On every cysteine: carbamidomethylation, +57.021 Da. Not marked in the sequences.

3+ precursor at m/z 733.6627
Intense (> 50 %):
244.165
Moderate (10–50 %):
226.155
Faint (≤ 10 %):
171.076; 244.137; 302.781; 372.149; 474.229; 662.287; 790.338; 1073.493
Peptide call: (+42.01)-MQQAPQPYEFFSEENSPK
Chance of being right: 60%
Annotated peaks:
* 244.165 = y_2
* 226.155 = y_2-H2O

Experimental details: Organism of origin: Homo sapiens. Conditions of this sample: material: left anterior descending coronary artery, distal segment. The digestion used trypsin. Instrument used: Q Exactive HF. Fragmentation used: HCD.